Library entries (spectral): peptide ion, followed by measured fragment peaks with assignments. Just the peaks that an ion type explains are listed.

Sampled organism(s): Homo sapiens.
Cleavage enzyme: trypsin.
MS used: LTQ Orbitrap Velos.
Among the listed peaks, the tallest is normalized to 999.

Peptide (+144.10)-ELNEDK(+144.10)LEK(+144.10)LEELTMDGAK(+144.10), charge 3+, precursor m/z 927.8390
145.11 129 intact tag
246.16 87 a1+
274.15 157 b1+
291.22 311 y1+
362.25 23 y2+
387.24 41 b2+
402.25 17 y3-NH3+
419.27 999 y3+
501.28 89 b3+
509.28 24 b6++
515.33 40 internal-K(+144.10)LE
534.30 204 y4+
565.82 22 b7++
602.33 25 a4+
630.32 125 b4+
644.38 16 internal-EK(+144.10)LE
665.34 191 y5+
728.32 18 b5-NH3+
745.35 400 b5+
757.44 22 b9-H2O++
757.92 23 b9-NH3++
761.92 101 y11++
799.09 19 y17+++
822.98 181 b10++
826.45 21 y12++
826.95 38 y12++ M+1
836.79 51 y18+++
878.50 26 b11-H2O++
879.48 164 y7+
883.00 18 y13++
883.49 18 y13++ M+1
887.50 233 b11++
921.84 160 prec-H2O+++
943.01 17 b12-H2O++
952.02 229 b12++
1017.56 40 b6+
1019.09 94 y14++
1050.08 36 b14-H2O++
1076.60 26 y15++
1137.56 44 y9+
1141.12 15 y16++
1173.12 25 b16-H2O++
1182.12 123 b16++
1210.64 25 b17++
1232.63 18 y10-H2O+
1246.16 26 b18++
1250.63 50 y10+
1254.68 55 y18++
1259.67 80 b8+
Confidence: 0.99